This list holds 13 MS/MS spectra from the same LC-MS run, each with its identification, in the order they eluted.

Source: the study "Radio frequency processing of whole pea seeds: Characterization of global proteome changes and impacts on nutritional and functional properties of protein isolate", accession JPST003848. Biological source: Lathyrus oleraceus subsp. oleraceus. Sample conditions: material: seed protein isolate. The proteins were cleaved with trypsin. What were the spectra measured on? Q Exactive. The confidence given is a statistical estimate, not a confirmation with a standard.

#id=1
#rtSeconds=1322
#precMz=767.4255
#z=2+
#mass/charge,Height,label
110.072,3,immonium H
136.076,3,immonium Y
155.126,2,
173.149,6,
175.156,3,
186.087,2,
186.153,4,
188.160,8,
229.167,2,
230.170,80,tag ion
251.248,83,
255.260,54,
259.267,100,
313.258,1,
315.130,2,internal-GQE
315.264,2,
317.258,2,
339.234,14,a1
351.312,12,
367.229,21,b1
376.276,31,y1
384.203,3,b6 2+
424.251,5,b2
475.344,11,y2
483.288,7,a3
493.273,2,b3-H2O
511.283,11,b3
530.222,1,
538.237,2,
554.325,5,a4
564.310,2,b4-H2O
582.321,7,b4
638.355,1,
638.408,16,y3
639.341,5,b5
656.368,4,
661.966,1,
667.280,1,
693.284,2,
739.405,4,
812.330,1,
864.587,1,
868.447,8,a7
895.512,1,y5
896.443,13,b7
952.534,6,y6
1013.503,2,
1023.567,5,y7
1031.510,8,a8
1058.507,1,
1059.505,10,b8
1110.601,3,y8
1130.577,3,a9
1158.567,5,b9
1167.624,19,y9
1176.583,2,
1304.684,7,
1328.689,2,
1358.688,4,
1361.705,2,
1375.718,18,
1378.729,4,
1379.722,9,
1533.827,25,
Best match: (tmt)-HGSAGQEYVK(tmt)
Assignment confidence: secure, 99%
Theoretical neutral mass: 1532.8353 Da
Matched intensity: 45%
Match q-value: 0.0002
Measured neutral mass: 1532.836 Da

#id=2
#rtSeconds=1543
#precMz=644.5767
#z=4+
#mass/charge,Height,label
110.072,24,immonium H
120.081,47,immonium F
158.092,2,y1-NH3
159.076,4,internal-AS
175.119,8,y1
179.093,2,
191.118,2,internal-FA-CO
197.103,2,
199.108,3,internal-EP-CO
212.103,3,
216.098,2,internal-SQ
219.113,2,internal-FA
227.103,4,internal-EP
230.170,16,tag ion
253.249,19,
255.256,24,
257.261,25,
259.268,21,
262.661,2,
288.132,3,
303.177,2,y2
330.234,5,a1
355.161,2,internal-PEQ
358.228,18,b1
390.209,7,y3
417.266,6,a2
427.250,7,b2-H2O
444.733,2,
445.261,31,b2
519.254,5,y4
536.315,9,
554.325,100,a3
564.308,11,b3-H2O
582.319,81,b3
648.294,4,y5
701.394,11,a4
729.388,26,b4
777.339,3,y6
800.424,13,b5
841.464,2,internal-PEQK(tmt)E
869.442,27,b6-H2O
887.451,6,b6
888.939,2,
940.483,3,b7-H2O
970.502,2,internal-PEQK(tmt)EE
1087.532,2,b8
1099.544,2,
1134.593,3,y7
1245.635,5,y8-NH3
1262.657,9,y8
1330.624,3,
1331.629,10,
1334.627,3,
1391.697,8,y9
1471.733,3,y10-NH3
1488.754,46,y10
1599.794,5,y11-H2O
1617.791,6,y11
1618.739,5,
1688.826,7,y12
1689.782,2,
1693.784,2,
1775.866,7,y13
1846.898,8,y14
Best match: (tmt)-QSHFASAEPEQK(tmt)EEESQR
Assignment confidence: secure, 99%
Theoretical neutral mass: 2574.2716 Da
Matched intensity: 81%
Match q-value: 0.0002
Measured neutral mass: 2574.278 Da

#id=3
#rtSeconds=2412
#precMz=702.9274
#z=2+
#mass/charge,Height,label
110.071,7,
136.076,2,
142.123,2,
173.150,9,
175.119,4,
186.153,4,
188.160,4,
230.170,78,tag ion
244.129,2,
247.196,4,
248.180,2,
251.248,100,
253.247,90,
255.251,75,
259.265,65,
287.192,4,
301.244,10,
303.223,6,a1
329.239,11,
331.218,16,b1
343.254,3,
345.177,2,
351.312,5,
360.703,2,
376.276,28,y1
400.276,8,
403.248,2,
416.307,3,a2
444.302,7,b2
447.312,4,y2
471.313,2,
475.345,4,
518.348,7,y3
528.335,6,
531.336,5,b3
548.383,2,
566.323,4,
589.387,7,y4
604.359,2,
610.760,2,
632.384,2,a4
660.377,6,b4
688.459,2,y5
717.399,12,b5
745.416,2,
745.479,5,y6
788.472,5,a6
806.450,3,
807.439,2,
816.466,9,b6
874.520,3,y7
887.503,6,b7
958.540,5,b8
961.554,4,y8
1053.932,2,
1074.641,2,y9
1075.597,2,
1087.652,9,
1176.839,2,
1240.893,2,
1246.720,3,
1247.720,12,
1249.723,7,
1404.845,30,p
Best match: (tmt)-TISEGVAAAK(tmt)
Assignment confidence: secure, 99%
Theoretical neutral mass: 1403.8390 Da
Matched intensity: 34%
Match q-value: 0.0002
Measured neutral mass: 1403.840 Da

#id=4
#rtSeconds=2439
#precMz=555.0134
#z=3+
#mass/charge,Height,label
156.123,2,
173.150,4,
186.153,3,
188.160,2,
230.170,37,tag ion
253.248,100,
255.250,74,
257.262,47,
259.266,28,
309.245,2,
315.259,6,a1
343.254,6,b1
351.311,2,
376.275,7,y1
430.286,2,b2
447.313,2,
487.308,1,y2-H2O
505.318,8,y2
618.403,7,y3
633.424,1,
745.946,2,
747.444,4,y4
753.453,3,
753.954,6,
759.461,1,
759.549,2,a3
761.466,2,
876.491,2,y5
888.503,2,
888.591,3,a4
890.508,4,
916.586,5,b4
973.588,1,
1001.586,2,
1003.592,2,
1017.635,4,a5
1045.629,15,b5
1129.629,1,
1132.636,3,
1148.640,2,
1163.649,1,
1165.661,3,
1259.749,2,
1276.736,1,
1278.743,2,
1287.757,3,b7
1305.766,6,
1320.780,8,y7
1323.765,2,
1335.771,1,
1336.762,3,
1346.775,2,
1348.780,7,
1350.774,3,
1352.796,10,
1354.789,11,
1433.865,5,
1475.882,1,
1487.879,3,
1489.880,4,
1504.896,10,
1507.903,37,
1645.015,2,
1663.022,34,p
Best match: (tmt)-LSK(tmt)EEIEK(tmt)
Assignment confidence: probable, 90%
Theoretical neutral mass: 1662.0172 Da
Matched intensity: 27%
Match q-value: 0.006
Measured neutral mass: 1662.018 Da

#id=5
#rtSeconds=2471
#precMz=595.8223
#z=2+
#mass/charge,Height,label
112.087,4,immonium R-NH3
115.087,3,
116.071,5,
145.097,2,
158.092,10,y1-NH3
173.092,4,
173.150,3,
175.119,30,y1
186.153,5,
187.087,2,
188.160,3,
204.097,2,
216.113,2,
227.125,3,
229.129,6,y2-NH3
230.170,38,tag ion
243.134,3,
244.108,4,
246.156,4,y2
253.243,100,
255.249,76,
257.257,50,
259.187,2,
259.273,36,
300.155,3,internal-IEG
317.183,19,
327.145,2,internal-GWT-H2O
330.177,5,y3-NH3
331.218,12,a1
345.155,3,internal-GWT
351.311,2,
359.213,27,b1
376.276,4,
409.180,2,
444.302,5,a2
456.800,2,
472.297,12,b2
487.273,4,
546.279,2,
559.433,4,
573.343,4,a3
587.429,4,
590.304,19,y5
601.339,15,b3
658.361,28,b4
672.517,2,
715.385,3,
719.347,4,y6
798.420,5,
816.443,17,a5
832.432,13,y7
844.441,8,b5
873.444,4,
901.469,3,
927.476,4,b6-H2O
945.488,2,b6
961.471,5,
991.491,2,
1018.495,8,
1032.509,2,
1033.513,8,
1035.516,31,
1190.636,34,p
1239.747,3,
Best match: (tmt)-EIEGWTAR
Assignment confidence: secure, 99%
Theoretical neutral mass: 1189.6294 Da
Matched intensity: 42%
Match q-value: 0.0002
Measured neutral mass: 1189.630 Da

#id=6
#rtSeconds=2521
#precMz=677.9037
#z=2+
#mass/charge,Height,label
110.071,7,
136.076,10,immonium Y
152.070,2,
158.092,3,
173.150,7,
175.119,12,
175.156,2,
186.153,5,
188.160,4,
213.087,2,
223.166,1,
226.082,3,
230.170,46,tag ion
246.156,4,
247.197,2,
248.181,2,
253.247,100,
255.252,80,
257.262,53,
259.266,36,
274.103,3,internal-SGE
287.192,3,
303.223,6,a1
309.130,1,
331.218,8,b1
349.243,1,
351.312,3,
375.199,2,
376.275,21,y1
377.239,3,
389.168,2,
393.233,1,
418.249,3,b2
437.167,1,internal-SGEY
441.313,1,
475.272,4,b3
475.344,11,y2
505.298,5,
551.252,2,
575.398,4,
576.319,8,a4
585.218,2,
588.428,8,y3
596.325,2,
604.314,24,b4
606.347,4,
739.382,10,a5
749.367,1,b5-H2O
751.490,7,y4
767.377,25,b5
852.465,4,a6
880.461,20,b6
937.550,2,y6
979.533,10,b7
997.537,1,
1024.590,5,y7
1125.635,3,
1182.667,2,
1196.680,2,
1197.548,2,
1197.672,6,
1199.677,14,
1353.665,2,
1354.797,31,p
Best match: (tmt)-TSGEYLVK(tmt)
Assignment confidence: secure, 99%
Theoretical neutral mass: 1353.7910 Da
Matched intensity: 41%
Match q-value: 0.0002
Species: Pisum sativum
Measured neutral mass: 1353.793 Da

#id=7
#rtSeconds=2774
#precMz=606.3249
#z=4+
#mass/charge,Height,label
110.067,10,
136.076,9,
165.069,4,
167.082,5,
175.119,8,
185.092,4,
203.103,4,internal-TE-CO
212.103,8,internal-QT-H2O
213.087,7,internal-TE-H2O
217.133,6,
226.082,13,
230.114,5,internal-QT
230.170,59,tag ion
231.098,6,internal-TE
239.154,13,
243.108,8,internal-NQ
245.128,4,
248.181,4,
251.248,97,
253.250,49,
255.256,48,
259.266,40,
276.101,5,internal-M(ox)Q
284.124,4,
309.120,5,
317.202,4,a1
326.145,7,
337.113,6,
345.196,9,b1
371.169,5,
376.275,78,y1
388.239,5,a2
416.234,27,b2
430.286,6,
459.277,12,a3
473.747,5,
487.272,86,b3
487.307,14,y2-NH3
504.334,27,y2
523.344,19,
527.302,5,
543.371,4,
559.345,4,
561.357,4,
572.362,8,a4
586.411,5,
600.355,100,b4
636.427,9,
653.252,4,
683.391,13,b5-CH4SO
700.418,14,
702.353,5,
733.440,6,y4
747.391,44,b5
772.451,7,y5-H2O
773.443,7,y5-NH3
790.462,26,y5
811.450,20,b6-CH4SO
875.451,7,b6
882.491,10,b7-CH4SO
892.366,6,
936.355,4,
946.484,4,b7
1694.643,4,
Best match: (tmt)-DAALM(ox)QATENQTLGQTQK(tmt)
Assignment confidence: secure, 99%
Theoretical neutral mass: 2421.2575 Da
Matched intensity: 58%
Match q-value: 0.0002
Species: Pisum sativum
Measured neutral mass: 2421.270 Da

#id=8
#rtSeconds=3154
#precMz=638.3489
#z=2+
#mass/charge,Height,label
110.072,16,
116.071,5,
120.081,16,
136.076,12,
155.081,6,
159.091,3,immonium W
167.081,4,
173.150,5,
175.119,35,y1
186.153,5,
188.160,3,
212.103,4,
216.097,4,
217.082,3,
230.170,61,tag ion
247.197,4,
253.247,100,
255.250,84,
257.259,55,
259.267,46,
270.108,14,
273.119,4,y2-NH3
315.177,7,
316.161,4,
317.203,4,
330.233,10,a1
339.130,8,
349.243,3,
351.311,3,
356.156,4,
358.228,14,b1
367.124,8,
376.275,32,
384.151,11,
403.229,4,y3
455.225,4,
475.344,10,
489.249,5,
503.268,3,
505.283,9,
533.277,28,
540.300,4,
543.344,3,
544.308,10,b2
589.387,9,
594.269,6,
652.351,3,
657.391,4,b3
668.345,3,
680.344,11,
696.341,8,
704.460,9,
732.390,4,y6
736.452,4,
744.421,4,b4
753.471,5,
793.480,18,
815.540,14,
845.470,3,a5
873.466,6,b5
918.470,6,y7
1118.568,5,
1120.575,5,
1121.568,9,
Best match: (tmt)-QWLSEIDR
Assignment confidence: probable, 90%
Theoretical neutral mass: 1274.6822 Da
Matched intensity: 21%
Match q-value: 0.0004
Measured neutral mass: 1274.683 Da

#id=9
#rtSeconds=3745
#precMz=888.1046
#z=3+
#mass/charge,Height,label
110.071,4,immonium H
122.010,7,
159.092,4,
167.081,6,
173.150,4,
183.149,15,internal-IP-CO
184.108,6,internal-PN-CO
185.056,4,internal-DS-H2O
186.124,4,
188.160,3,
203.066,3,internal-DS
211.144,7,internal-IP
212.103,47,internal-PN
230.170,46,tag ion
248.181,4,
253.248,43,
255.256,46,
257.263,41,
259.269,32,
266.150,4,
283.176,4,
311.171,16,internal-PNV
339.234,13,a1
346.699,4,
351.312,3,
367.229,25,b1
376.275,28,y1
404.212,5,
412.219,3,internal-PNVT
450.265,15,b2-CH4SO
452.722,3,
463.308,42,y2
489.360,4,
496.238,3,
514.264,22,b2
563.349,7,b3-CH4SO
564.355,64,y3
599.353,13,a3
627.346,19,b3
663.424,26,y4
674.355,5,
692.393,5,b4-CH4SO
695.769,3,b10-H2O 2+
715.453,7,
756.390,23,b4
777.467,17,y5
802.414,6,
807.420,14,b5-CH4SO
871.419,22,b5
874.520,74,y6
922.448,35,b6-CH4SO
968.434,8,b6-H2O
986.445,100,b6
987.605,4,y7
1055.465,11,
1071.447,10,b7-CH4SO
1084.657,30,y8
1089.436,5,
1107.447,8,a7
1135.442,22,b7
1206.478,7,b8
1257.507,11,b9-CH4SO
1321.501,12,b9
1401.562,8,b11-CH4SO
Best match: [+229.1629]-HM[+15.9949]IEDDC[+45.9877]ADSGIPLPNVTSK[+229.1629]
Assignment confidence: probable, 90%
Measured neutral mass: 2661.292 Da

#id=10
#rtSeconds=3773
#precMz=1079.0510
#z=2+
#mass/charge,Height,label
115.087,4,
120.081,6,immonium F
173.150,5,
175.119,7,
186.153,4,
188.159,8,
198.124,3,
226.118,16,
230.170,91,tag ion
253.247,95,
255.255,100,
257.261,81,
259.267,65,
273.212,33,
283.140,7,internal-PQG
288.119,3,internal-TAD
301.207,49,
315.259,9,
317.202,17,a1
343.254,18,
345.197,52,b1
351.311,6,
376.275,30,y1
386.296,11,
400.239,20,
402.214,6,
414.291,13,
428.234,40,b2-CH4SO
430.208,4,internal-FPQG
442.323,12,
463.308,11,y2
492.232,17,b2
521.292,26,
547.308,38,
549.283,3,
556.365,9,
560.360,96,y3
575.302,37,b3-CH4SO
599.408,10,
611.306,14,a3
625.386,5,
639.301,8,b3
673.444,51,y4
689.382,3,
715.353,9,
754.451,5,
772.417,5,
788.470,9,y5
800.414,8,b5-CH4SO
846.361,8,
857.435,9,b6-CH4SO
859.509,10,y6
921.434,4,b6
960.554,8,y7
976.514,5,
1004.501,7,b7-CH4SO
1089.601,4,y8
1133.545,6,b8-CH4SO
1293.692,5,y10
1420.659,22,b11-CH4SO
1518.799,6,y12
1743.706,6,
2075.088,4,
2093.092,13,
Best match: (tmt)-DM(ox)FPQGFETADLPSK(tmt)
Assignment confidence: secure, 99%
Theoretical neutral mass: 2156.0866 Da
Matched intensity: 45%
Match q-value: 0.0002
Species: Pisum sativum
Measured neutral mass: 2156.087 Da

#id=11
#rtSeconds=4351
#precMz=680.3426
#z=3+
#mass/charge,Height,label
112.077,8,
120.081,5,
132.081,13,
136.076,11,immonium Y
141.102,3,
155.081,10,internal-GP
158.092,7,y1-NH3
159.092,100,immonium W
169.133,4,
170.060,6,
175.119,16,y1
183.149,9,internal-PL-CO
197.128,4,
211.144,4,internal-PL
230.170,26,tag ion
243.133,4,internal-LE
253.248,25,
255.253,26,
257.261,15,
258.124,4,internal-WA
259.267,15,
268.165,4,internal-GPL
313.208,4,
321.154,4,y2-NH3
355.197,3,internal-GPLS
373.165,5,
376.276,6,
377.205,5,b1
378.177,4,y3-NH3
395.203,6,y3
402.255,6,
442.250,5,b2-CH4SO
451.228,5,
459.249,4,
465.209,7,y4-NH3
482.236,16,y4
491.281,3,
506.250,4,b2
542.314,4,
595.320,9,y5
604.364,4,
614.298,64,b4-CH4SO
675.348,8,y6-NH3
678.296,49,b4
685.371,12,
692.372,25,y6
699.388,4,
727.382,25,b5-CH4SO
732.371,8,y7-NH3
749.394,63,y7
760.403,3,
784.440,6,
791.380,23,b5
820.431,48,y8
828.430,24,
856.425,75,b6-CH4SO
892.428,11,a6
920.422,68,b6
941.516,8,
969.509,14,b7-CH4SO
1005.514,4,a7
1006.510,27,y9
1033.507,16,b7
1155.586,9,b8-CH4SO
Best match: (tmt)-M(ox)EGDLEIWAGPLSGYR
Assignment confidence: secure, 99%
Theoretical neutral mass: 2038.0033 Da
Matched intensity: 78%
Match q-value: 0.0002
Measured neutral mass: 2038.006 Da

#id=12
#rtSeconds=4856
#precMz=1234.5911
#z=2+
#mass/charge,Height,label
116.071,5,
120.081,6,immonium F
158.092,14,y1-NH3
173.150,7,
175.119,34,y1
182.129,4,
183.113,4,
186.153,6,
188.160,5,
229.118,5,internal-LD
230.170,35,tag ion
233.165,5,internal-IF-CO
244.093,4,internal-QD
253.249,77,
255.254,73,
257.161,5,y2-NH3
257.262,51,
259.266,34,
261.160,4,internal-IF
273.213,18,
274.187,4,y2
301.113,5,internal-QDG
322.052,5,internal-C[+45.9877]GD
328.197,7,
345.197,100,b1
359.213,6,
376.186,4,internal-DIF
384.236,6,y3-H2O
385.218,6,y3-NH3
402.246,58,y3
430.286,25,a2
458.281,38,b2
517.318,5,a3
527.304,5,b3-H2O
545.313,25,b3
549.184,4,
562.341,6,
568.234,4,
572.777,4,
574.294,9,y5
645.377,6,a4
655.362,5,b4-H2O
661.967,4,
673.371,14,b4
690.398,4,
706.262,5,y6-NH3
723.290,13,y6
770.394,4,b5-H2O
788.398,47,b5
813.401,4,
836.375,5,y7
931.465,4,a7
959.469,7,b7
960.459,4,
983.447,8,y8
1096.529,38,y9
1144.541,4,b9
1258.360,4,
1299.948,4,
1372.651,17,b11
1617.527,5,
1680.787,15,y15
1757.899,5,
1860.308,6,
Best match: [+229.1629]-DLSQDGNQGLDIFIC[+45.9877]GDQVR
Assignment confidence: probable, 90%
Species: Pisum sativum
Measured neutral mass: 2467.168 Da

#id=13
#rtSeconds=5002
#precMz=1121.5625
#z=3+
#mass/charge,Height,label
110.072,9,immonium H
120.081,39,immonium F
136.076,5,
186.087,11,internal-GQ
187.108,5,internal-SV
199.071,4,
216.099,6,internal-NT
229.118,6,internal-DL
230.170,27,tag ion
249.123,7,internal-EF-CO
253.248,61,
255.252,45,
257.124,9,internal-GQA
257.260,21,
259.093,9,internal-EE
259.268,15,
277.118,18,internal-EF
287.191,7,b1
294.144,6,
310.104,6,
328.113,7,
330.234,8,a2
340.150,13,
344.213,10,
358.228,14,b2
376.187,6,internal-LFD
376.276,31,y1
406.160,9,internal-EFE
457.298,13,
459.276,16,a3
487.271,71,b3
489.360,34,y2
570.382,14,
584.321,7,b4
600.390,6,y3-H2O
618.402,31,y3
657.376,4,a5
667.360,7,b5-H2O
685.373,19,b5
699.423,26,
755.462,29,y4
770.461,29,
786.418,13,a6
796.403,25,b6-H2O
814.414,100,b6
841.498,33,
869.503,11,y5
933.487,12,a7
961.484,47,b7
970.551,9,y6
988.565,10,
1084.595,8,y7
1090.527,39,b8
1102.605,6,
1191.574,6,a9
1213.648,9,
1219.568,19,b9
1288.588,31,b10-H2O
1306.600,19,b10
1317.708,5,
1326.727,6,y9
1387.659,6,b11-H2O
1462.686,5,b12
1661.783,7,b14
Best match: (tmt)-GAEPTEFEESVGQALFDLENTNHELK(tmt)
Assignment confidence: secure, 99%
Theoretical neutral mass: 3361.6720 Da
Matched intensity: 71%
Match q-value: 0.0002
Measured neutral mass: 3361.666 Da